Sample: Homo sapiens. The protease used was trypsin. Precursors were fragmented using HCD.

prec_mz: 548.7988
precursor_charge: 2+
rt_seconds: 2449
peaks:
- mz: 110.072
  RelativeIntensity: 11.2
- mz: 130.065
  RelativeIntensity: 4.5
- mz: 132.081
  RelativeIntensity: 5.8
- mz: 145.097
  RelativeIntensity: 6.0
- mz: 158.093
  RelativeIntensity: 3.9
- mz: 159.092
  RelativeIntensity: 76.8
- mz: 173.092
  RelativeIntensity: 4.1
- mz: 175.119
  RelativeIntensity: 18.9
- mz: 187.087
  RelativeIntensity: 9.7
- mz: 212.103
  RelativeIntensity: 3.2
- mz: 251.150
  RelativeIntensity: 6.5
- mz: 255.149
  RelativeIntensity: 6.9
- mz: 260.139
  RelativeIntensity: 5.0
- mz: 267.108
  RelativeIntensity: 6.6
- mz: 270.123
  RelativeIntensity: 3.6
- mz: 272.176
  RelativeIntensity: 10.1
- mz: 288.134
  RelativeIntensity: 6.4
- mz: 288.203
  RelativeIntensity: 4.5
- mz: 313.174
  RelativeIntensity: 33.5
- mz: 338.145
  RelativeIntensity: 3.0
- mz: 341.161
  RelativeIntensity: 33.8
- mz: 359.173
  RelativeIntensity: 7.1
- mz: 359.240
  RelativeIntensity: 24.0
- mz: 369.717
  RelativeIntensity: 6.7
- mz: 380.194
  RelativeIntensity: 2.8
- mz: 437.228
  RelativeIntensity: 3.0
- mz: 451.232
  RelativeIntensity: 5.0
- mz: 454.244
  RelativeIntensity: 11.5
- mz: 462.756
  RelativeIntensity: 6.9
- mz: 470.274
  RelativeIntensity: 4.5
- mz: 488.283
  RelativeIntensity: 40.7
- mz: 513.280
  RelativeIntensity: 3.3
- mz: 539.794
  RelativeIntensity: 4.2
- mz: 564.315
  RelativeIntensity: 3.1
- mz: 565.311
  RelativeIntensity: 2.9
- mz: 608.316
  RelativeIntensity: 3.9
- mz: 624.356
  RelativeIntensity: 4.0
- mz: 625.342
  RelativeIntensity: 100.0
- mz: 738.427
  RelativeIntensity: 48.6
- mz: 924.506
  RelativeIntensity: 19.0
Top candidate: ATWLHQ[Deamidated]ALR (confidence 99%)
PTMs: deamidation on Q6
Chemical formula: C50H77N15O13
Error: +0.5 ppm
Share of listed intensity explained: 91%
Backbone bonds with an ion: 8 of 8
Protein: C-terminal-binding protein 1 (CTBP1, Q13363)
Species: Homo sapiens
Order not shown by the fragments: none
Ion assignments: y1+ = 175.119 | y2+ = 288.203 | y3+ = 359.240 | y4+ = 488.283 | y5+ = 625.342 | y5++ = 313.174 | y6+ = 738.427 | y6++ = 369.717 | y7+ = 924.506 | y7++ = 462.756 | y8++ = 513.280 | b2+ = 173.092 | b3+ = 359.173 | y1-NH3+ = 158.093 | y4-H2O+ = 470.274 | y5-NH3+ = 608.316 | b3-H2O+ = 341.161 | b4-H2O+ = 454.244 | a2+ = 145.097 | parent-H2O++ = 539.794 | int LH = 251.150 | int TW-CO = 260.139 | int HQ[Deamidated] = 267.108 | int TW-H2O = 270.123 | int TW = 288.134 | int HQ[Deamidated]A = 338.145 | int LHQ[Deamidated] = 380.194 | int WLH = 437.228 | int LHQ[Deamidated]A = 451.232 | imm. H = 110.072 | imm. W = 159.092